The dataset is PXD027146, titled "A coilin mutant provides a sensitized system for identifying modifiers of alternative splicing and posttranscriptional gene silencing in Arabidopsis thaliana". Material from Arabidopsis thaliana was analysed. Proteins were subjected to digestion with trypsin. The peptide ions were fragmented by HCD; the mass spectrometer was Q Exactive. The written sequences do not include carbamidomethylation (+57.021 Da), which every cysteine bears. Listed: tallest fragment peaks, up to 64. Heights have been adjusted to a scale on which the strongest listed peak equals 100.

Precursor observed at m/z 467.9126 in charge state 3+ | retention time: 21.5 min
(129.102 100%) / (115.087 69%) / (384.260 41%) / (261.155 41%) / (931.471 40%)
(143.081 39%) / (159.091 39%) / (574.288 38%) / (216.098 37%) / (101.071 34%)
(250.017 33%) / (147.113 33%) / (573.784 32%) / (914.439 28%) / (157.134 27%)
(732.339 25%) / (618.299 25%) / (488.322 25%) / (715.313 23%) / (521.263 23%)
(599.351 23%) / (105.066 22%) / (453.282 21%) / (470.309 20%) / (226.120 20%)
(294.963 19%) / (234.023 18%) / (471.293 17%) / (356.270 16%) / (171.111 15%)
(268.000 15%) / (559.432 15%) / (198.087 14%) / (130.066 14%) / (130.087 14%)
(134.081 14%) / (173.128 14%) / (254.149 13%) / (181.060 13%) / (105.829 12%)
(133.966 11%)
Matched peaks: 101.071 = imm(Q) | 129.102 = y1-H2O | 130.087 = y1-NH3 | 147.113 = y1 | 159.091 = imm(W) | 254.149 = b3-NH3 | 261.155 = y2 | 384.260 = b4 | 453.282 = b5-H2O | 471.293 = b5 | 599.351 = b6 | 618.299 = y5 | 715.313 = y6-NH3 | 732.339 = y6
What it could be:
* KAALSQANNGWNK: 99%
PTMs: none | Molecular formula: C60H96N20O19 | Calculated mass: 1400.7161 Da | Matched intensity: 41% | Bond coverage: 7 of 12 | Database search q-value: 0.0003 | Organism: Arabidopsis thaliana | Residues the ladder does not order: K1-L4, N9-W11